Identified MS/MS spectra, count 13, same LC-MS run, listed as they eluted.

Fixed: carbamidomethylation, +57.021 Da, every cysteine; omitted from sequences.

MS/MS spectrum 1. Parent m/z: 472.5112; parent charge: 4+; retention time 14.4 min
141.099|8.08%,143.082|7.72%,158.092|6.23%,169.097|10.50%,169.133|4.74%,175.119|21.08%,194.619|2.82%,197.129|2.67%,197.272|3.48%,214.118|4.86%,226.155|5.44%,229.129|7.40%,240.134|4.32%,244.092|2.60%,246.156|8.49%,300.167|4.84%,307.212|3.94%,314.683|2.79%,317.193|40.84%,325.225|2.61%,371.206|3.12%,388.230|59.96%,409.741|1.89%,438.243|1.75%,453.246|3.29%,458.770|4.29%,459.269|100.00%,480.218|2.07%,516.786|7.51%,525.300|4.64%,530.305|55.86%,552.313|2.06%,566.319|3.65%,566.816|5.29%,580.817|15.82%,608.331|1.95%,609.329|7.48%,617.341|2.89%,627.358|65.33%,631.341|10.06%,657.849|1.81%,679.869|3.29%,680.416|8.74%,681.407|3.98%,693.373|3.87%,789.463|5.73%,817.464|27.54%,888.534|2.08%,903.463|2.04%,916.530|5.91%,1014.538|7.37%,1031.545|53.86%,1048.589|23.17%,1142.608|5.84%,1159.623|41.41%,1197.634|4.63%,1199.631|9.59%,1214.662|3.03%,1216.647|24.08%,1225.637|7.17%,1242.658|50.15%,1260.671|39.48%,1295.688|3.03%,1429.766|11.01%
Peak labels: 175.119 [y1]; 246.156 [y2]; 317.193 [y3]; 388.230 [y4]; 194.619 [y4++]; 459.269 [y5]; 530.305 [y6]; 627.358 [y7]; 226.155 [b2]; 325.225 [b3]; 680.416 [b6]; 817.464 [b7]; 916.530 [b8]; 458.770 [b8++]; 1159.623 [b10]; 1260.671 [b11]; 453.246 [b12+++]; 158.092 [y1-NH3]; 229.129 [y2-NH3]; 300.167 [y3-NH3]; 371.206 [y4-NH3]; 307.212 [b3-H2O]; 1014.538 [b9-NH3]; 1242.658 [b11-H2O]; 143.082 [internal AA]; 169.097 [internal PA]; 169.133 [internal PV-CO]; 197.129 [internal PV]; 214.118 [internal AAA]; 240.134 [internal PAA]; 244.092 [internal DQ]; 480.218 [internal HVDQ]; 552.313 [internal PVQQV]
Top candidate: KPVQQVHVDQTPAAAAAR
Confidence: 99%
Close rivals: none
Source protein: GA4 desaturase (SMACR_01528, A0A8S8ZZE0)

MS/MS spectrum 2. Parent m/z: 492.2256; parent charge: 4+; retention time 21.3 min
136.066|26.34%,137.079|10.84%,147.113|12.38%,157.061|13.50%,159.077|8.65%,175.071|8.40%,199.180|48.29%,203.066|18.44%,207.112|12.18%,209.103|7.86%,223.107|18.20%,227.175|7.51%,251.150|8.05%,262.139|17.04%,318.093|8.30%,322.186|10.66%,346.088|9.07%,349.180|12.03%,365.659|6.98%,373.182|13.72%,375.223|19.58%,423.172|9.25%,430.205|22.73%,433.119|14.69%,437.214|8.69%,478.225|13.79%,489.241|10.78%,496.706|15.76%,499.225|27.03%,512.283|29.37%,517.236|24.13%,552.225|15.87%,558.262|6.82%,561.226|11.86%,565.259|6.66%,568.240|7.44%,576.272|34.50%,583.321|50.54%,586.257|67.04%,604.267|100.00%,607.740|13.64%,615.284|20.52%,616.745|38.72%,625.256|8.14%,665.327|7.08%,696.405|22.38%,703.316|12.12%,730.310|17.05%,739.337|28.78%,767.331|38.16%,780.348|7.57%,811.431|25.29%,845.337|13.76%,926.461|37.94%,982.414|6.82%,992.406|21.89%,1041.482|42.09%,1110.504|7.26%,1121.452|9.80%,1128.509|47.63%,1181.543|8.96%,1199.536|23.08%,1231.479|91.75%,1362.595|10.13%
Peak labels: 147.113 [y1]; 262.139 [y2]; 375.223 [y3]; 512.283 [y4]; 583.321 [y5]; 696.405 [y6]; 811.431 [y7]; 926.461 [y8]; 1041.482 [y9]; 1128.509 [y10]; 373.182 [b3]; 430.205 [b4]; 517.236 [b5]; 604.267 [b6]; 767.331 [b7]; 1110.504 [y10-H2O]; 1181.543 [y11-H2O]; 499.225 [b5-H2O]; 586.257 [b6-H2O]; 489.241 [a5]; 576.272 [a6]; 739.337 [a7]; 157.061 [internal SS-H2O]; 159.077 [internal AS]; 175.071 [internal SS]; 203.066 [internal SD]; 209.103 [internal AH]; 251.150 [internal HL]; 318.093 [internal SDD]; 322.186 [internal IAH]; 346.088 [internal DDD]; 433.119 [internal SDDD]; 437.214 [internal DIAH]
Top candidate: RSEGSSYASDDDIAHLDK
Confidence: 99%
Close rivals: none
Source protein: Uncharacterized protein (SMACR_03887, A0A8S8ZSC4)
Likely co-fragmented peptide: LIQEFDDHESSR (3+), giving 227.175 [b2]; 349.180 [y3]; 478.225 [y4]; 615.284 [y5]; 730.310 [y6]; 845.337 [y7]; 992.406 [y8]; 1121.452 [y9]; 1362.595 [y11]

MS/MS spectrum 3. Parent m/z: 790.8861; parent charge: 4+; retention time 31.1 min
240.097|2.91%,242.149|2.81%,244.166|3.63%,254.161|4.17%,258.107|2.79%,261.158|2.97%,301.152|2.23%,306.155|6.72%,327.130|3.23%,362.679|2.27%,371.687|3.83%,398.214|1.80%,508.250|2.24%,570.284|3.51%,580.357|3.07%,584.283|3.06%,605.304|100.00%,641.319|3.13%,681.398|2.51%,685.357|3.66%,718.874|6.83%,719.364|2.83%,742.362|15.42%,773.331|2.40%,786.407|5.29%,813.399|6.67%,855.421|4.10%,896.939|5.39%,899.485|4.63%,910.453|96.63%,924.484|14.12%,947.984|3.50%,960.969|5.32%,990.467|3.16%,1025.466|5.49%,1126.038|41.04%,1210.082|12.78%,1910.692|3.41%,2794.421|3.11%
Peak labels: 508.250 [y4]; 605.304 [y5]; 742.362 [y6]; 371.687 [y6++]; 813.399 [y7]; 910.453 [y8]; 1025.466 [y9]; 254.161 [b2]; 580.357 [b6]; 681.398 [b7]; 924.484 [b9]; 584.283 [b11++]; 718.874 [b13++]; 896.939 [b17++]; 960.969 [b19++]; 1126.038 [b22++]; 1210.082 [b24++]; 362.679 [y6-H2O++]; 306.155 [internal PAH]; 398.214 [internal RPGS]
Top candidate: RPGVAVTQDENIRPGSDAGNTDPAHPGFER
Confidence: 90%
Close rivals: none
Source protein: Uncharacterized protein (SMACR_00457, A0A8S8ZMC1)

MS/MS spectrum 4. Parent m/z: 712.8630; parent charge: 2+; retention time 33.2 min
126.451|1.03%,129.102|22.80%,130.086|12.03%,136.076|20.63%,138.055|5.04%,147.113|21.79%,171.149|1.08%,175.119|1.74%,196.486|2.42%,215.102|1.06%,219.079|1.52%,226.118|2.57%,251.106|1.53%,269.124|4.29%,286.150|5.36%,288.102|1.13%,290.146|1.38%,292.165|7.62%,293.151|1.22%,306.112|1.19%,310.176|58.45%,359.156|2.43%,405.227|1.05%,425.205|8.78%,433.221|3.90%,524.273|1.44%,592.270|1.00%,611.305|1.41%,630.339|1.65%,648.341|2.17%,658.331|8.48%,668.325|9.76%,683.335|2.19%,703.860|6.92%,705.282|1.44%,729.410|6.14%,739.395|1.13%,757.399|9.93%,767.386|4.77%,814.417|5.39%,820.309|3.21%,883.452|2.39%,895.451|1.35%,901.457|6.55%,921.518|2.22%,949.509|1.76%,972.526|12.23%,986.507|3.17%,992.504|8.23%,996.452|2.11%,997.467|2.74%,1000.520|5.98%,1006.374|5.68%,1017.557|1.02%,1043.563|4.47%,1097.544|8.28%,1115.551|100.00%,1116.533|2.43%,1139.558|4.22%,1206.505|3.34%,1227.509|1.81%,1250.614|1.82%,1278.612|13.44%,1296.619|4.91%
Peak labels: 147.113 [y1]; 310.176 [y2]; 425.205 [y3]; 524.273 [y4]; 611.305 [y5]; 668.325 [y6]; 767.386 [y7]; 895.451 [y8]; 992.504 [y9]; 648.341 [y11++]; 286.150 [b2]; 433.221 [b3]; 658.331 [b5]; 757.399 [b6]; 814.417 [b7]; 901.457 [b8]; 1000.520 [b9]; 1115.551 [b10]; 1278.612 [b11]; 129.102 [y1-H2O]; 130.086 [y1-NH3]; 292.165 [y2-H2O]; 293.151 [y2-NH3]; 269.124 [b2-NH3]; 739.395 [b6-H2O]; 1097.544 [b10-H2O]; 405.227 [a3]; 630.339 [a5]; 972.526 [a9]; 1250.614 [a11]; 703.860 [p-H2O++]; 215.102 [internal VD]; 226.118 [internal PQ]; 359.156 [internal GSVD]; 136.076 [imm(Y)]
Top candidate: ERFPQVGSVDYK
Confidence: 99%
Close rivals: none
Source protein: Rieske domain-containing protein (SMACR_07575, A0A8S8ZZE5)

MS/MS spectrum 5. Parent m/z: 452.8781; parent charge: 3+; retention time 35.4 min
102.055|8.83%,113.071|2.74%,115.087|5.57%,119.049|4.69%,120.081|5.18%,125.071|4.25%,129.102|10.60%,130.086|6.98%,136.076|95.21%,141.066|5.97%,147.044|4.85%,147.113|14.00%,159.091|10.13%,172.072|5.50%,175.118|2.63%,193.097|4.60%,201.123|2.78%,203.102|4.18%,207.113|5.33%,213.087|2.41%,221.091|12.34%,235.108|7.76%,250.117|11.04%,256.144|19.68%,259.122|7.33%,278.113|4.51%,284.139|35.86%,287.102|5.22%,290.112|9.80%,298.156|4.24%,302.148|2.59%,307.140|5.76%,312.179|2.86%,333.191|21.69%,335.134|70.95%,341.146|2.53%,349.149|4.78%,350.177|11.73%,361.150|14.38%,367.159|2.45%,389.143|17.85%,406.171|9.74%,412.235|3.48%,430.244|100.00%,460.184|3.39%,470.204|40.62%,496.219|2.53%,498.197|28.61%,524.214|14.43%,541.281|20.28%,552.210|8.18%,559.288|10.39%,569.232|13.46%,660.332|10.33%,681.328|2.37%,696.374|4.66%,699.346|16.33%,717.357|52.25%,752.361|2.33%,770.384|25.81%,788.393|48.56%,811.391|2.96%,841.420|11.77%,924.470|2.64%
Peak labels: 147.113 [y1]; 333.191 [y2]; 430.244 [y3]; 559.288 [y4]; 660.332 [y5]; 717.357 [y6]; 788.393 [y7]; 221.091 [b2]; 335.134 [b3]; 498.197 [b4]; 569.232 [b5]; 129.102 [y1-H2O]; 130.086 [y1-NH3]; 412.235 [y3-H2O]; 207.113 [y3-NH3++]; 541.281 [y4-H2O]; 699.346 [y6-H2O]; 350.177 [y6-H2O++]; 770.384 [y7-H2O]; 841.420 [y8-H2O]; 552.210 [b5-NH3]; 193.097 [a2]; 307.140 [a3]; 470.204 [a4]; 172.072 [internal GN]; 235.108 [internal YA]; 250.117 [internal NY-CO]; 256.144 [internal PW-CO]; 278.113 [internal NY]; 284.139 [internal PW]; 349.149 [internal NYA]; 406.171 [internal GNYA]; 102.055 [imm(E)]; 136.076 [imm(Y)]; 159.091 [imm(W)]
Top candidate: YGNYAAGTEPWK
Confidence: 99%
Close rivals: none
Source protein: Rab GDP dissociation inhibitor (SMACR_01701, A0A8S9A132)

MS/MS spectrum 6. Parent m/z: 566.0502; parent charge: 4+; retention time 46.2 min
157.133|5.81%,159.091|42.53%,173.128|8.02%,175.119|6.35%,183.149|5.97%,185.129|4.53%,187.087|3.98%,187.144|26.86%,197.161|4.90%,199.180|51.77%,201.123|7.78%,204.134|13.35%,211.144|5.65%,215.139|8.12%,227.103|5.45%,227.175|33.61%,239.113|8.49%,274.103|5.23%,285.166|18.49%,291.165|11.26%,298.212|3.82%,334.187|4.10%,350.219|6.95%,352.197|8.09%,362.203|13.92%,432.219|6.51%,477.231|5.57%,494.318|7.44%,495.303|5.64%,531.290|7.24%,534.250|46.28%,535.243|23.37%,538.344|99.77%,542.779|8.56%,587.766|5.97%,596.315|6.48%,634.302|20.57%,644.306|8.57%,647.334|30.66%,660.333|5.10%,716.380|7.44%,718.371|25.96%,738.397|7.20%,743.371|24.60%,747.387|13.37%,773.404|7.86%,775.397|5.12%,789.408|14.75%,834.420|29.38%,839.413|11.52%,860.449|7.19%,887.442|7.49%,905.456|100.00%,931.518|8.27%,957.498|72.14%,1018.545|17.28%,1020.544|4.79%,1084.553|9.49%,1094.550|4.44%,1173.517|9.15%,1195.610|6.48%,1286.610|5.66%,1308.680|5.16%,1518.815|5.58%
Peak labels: 175.119 [y1]; 432.219 [y3]; 531.290 [y4]; 660.333 [y5]; 773.404 [y6]; 860.449 [y7]; 957.498 [y8]; 1094.550 [y9]; 1195.610 [y10]; 1308.680 [y11]; 1518.815 [y13]; 350.219 [b3]; 743.371 [b6]; 596.315 [b5-H2O]
Top candidate: VIHTYEPLITHPSLEVQER
Confidence: 90%
Close rivals: none
Source protein: AP-3 complex subunit delta (SMACR_08352, A0A8S8ZNZ5)
Likely co-fragmented peptide: KHAYGNTQTGDLWAALGDASGK (4+), giving 204.134 [y2]; 291.165 [y3]; 362.203 [y4]; 477.231 [y5]; 534.250 [y6]; 647.334 [y7]; 718.371 [y8]; 789.408 [y9]; 1286.610 [b12]

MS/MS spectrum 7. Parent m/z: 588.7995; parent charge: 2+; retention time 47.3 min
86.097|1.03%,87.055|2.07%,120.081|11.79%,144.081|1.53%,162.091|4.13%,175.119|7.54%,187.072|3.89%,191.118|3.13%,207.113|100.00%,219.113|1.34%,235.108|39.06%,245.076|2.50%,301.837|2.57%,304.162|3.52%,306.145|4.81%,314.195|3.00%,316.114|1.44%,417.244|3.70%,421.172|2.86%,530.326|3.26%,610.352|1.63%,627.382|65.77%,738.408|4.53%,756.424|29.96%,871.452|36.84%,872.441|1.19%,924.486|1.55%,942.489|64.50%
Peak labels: 175.119 [y1]; 304.162 [y2]; 417.244 [y3]; 530.326 [y4]; 627.382 [y5]; 314.195 [y5++]; 756.424 [y6]; 871.452 [y7]; 942.489 [y8]; 235.108 [b2]; 306.145 [b3]; 421.172 [b4]; 610.352 [y5-NH3]; 738.408 [y6-H2O]; 924.486 [y8-H2O]; 207.113 [a2]; 187.072 [internal AD]; 191.118 [internal FA-CO]; 219.113 [internal FA]; 245.076 [internal DE]; 316.114 [internal ADE]; 86.097 [imm(L/I)]; 120.081 [imm(F)]
Top candidate: SFADEPLLER
Confidence: 99%
Close rivals: none
Source protein: VHS domain-containing protein (SMACR_03838, A0A8S9A647)

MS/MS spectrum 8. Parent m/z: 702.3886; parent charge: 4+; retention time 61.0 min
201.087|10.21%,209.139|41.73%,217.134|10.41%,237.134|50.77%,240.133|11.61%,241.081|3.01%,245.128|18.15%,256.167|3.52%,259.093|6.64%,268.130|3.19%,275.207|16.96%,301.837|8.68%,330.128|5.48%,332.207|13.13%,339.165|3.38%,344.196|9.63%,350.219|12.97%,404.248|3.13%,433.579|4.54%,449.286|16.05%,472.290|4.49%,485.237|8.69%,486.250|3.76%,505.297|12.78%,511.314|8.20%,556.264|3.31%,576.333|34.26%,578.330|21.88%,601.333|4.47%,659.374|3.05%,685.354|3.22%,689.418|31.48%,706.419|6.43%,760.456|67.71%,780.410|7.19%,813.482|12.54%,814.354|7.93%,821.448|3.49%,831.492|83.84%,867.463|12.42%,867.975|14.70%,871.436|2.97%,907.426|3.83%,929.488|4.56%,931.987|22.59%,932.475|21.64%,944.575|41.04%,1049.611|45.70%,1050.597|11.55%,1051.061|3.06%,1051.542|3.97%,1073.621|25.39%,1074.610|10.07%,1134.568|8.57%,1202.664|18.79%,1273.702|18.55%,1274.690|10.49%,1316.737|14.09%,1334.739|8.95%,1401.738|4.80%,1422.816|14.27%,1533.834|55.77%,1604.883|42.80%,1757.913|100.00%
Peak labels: 275.207 [y2]; 404.248 [y3]; 505.297 [y4]; 576.333 [y5]; 689.418 [y6]; 760.456 [y7]; 831.492 [y8]; 944.575 [y9]; 1073.621 [y10]; 1202.664 [y11]; 1273.702 [y12]; 1401.738 [y13]; 780.410 [y15++]; 1757.913 [y17]; 1051.061 [y20++]; 237.134 [b2]; 350.219 [b3]; 449.286 [b4]; 578.330 [b5]; 706.419 [b6]; 1049.611 [b9]; 1334.739 [b12]; 1533.834 [b14]; 1604.883 [b15]; 867.463 [b16++]; 931.987 [b17++]; 813.482 [y8-H2O]; 332.207 [b3-H2O]; 1316.737 [b12-H2O]; 659.374 [b12-NH3++]; 209.139 [a2]; 201.087 [internal AE]; 217.134 [internal PF-CO]; 241.081 [internal EE-H2O]; 245.128 [internal PF]; 256.167 [internal LAA]; 259.093 [internal EE]; 330.128 [internal AEE]; 344.196 [internal PFV]; 472.290 [internal KPFV]; 485.237 [internal PTSAQ]
Top candidate: HVLVEKPFVPTSAQAEELAALATEKK
Confidence: 99%
Close rivals: none
Source protein: Oxidoreductase (SMACR_07984, A0A8S8ZMN3)

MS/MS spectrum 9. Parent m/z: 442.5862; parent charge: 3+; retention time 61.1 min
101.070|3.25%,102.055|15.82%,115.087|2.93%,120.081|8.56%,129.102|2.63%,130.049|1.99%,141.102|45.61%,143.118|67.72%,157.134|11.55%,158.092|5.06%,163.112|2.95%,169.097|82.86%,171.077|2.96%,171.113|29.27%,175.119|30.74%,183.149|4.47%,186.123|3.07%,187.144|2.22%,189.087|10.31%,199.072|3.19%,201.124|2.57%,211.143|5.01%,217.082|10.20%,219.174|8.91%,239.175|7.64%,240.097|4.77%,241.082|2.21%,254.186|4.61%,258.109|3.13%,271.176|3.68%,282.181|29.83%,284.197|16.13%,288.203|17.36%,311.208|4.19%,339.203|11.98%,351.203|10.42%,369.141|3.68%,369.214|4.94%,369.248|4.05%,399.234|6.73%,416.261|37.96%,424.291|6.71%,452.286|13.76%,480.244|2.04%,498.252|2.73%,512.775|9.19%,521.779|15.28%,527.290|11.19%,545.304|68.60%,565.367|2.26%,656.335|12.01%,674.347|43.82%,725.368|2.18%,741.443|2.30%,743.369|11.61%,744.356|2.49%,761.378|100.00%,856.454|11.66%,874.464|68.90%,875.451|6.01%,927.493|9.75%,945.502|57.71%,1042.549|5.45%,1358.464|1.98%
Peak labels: 175.119 [y1]; 288.203 [y2]; 416.261 [y3]; 545.304 [y4]; 674.347 [y5]; 761.378 [y6]; 874.464 [y7]; 945.502 [y8]; 1042.549 [y9]; 521.779 [y9++]; 171.113 [b2]; 284.197 [b3]; 452.286 [b5]; 565.367 [b6]; 158.092 [y1-NH3]; 271.176 [y2-NH3]; 399.234 [y3-NH3]; 527.290 [y4-H2O]; 656.335 [y5-H2O]; 743.369 [y6-H2O]; 744.356 [y6-NH3]; 856.454 [y7-H2O]; 927.493 [y8-H2O]; 512.775 [y9-H2O++]; 143.118 [a2]; 424.291 [a5]; 141.102 [internal PA-CO]; 169.097 [internal PA]; 183.149 [internal IP-CO]; 189.087 [internal SE-CO]; 199.072 [internal SE-H2O]; 201.124 [internal LS]; 211.143 [internal IP]; 217.082 [internal SE]; 240.097 [internal EQ-H2O]; 258.109 [internal EQ]; 282.181 [internal IPA]; 369.214 [internal PALS]; 498.252 [internal PALSE]; 101.070 [imm(Q)]; 102.055 [imm(E)]
Top candidate: GLIPALSEEQLR
Confidence: 99%
Close rivals: none
Source protein: TauD/TfdA-like domain-containing protein (SMACR_02737, A0A8S9A6P8)

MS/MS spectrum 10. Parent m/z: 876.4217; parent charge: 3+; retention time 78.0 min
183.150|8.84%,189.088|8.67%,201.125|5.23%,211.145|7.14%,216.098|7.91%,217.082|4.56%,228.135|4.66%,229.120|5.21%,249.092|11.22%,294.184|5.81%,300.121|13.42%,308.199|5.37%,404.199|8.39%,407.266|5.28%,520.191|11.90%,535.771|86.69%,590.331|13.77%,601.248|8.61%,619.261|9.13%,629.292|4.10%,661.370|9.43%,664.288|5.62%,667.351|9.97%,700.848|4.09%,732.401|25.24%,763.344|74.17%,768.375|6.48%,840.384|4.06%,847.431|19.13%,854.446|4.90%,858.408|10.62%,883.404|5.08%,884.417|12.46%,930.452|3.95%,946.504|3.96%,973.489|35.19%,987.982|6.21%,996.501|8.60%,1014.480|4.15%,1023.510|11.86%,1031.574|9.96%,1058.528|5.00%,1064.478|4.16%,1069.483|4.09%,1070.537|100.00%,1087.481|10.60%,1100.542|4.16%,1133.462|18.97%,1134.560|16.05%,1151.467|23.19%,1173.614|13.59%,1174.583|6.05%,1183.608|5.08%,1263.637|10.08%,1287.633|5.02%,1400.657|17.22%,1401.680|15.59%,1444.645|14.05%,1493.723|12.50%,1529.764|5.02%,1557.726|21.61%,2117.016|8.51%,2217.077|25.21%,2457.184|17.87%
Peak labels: 404.199 [y3]; 763.344 [y6]; 973.489 [y8]; 1070.537 [y9]; 535.771 [y9++]; 1183.608 [y10]; 249.092 [b2]; 1151.467 [b10]; 1444.645 [b13]; 1557.726 [b14]; 1133.462 [b10-H2O]; 664.288 [b12-H2O++]; 1493.723 [b14-CH4SO]; 183.150 [internal LP-CO]; 189.088 [internal SE-CO]; 201.125 [internal LS]; 211.145 [internal LP]; 217.082 [internal SE]; 294.184 [internal PPV]; 308.199 [internal LPP]; 407.266 [internal PPVL]; 667.351 [internal PPIPFD]
Top candidate: TM(+15.99)LSEFDHSSPPVLPPIPFDCPK
Confidence: 90%
Close rivals: none
Source protein: DUF8004 domain-containing protein (SMACR_00602, A0A8S8ZHC0)

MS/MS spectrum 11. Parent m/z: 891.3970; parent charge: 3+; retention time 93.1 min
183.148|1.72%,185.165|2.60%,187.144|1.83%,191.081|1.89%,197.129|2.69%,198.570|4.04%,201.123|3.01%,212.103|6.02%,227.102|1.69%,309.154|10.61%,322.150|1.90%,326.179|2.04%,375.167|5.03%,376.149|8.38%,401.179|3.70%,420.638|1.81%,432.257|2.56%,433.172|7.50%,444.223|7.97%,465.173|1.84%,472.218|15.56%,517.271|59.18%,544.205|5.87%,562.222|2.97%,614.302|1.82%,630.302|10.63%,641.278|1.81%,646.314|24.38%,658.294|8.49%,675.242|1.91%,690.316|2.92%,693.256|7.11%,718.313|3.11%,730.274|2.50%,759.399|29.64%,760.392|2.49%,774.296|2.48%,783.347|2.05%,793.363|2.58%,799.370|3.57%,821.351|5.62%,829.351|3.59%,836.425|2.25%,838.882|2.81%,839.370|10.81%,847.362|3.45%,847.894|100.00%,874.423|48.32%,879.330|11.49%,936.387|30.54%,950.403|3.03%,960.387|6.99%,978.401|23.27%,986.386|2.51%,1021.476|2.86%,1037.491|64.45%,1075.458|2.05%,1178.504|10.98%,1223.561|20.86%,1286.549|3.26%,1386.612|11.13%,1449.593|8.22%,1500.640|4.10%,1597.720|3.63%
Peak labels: 517.271 [y5]; 646.314 [y6]; 759.399 [y7]; 874.423 [y8]; 1037.491 [y9]; 1223.561 [y10]; 1386.612 [y11]; 1597.720 [y13]; 799.370 [y13++]; 847.894 [y14++]; 693.256 [b6]; 879.330 [b7]; 978.401 [b8]; 1075.458 [b9]; 1286.549 [b11]; 1449.593 [b12]; 838.882 [y14-H2O++]; 839.370 [y14-NH3++]; 675.242 [b6-H2O]; 960.387 [b8-H2O]; 950.403 [a8]; 197.129 [internal VP]; 212.103 [internal PN]; 227.102 [internal EP]; 309.154 [internal PPN]; 375.167 [internal PNY]; 376.149 [internal PYD]; 401.179 [internal DWV]; 433.172 [internal GPYD]; 465.173 [internal YDW]; 472.218 [internal PPNY]; 658.294 [internal PPNYW]
Top candidate: MEGPYDWVPPNYWYDIEPSASR
Confidence: 99%
Close rivals: none
Source protein: Exo-1,4-beta-D-glucosaminidase (SMACR_05835, A0A8S8ZJT7)

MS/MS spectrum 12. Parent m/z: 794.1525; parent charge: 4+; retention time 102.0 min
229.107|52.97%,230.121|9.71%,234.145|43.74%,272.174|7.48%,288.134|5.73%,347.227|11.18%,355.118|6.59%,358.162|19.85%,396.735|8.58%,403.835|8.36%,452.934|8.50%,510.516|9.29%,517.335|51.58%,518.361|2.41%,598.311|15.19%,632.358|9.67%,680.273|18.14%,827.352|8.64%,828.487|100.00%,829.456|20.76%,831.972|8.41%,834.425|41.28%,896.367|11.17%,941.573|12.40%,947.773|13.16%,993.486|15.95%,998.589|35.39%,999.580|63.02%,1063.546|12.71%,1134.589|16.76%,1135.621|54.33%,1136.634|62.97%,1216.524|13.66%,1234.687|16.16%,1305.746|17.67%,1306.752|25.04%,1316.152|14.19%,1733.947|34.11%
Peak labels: 234.145 [y2]; 347.227 [y3]; 517.335 [y5]; 632.358 [y6]; 828.487 [y8]; 941.573 [y9]; 998.589 [y10]; 1305.746 [y13]; 358.162 [b3]; 355.118 [internal GHC]; 1306.752 [y13 isotope]
Top candidate: DIEPDGHCLFSAVADQLAVHGLPVDGLLSK
Confidence: 90%
Close rivals: none
Source protein: OTU domain-containing protein (SMACR_08372, A0A8S8ZPL2)

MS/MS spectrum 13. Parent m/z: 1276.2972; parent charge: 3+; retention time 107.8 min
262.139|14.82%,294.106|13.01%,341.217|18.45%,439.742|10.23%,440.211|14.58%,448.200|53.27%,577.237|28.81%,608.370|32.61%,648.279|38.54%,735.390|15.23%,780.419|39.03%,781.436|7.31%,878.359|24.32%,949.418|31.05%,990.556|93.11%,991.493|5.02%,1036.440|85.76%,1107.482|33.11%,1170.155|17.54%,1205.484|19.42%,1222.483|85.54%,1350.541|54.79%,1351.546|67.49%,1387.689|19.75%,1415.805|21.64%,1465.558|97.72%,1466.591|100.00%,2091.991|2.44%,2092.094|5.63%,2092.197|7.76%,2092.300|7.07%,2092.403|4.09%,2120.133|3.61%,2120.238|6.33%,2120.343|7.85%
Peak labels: 262.139 [y2]; 448.200 [y4]; 577.237 [y5]; 648.279 [y6]; 878.359 [y8]; 949.418 [y9]; 1036.440 [y10]; 1107.482 [y11]; 1222.483 [y12]; 1350.541 [y14]; 1465.558 [y15]; 341.217 [b3]; 608.370 [b6]; 780.419 [b8]; 990.556 [b10]; 1205.484 [y12-NH3]; 440.211 [internal PVAGD]; 1351.546 [y14 isotope]
Top candidate: ILNPVAGDPLPLTIYESNLELVDGADASATEAEGEDK
Confidence: 90%
Close rivals: none
Source protein: COP9 signalosome complex subunit 6 (SMACR_07365, A0A8S8ZQD8)

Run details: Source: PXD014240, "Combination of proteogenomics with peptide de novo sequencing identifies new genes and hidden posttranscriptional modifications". Species: Sordaria macrospora. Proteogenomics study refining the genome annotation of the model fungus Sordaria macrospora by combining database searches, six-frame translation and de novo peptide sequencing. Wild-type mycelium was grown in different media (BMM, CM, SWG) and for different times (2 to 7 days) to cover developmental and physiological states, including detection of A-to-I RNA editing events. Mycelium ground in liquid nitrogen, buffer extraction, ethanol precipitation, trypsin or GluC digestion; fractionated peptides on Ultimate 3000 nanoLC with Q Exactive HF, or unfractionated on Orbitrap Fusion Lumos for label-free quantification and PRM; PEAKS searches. Sample details: strain: R19027 (wild type); genotype: wild type; genome: PRJNA391581; material: mycelium; time: 7 days; medium: BMM liquid medium; method: trypsin digestion, pH 8. Digestion protease: trypsin.